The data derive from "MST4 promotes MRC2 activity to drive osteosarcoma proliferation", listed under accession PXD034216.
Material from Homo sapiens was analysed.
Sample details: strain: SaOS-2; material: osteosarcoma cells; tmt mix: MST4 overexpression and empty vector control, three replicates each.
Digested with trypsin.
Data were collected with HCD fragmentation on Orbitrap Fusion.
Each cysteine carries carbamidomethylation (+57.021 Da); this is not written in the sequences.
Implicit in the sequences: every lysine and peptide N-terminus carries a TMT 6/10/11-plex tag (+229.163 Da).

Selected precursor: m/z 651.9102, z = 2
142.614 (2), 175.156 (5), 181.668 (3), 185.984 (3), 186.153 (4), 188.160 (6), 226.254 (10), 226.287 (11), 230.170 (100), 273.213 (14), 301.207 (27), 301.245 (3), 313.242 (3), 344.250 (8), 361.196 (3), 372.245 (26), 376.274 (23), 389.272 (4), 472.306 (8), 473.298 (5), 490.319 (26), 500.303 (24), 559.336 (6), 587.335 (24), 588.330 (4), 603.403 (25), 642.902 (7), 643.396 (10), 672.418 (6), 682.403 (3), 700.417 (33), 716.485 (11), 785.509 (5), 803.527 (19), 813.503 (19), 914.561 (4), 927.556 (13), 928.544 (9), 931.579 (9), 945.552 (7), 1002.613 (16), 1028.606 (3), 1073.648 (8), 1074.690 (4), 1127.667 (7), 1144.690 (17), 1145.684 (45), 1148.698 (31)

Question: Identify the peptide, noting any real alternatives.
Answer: AAQSLLNK (99%)

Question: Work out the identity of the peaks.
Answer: tag ion at 230.17, a1 at 273.21, b1 at 301.21, a2 at 344.25, b2 at 372.25, y1 at 376.27, a3 at 472.31, y2 at 490.32, b3 at 500.30, b4 at 587.34, y3 at 603.40, precursor-18^2 at 642.90, precursor-17^2 at 643.40, b5-18 at 682.40, b5 at 700.42, y4 at 716.49, y5-18 at 785.51, y5 at 803.53, b6 at 813.50, y6 at 931.58, y7 at 1002.61

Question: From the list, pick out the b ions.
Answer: b1, b2, b3, b4, b5 and b6.

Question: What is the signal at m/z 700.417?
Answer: The annotation at m/z 700.417 is b5, which stands for the first 5 residues (AAQSL), charge 1+.

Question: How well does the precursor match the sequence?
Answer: Theoretical m/z 651.9109; mass error -1.1 ppm.

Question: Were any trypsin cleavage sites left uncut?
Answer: No site was missed.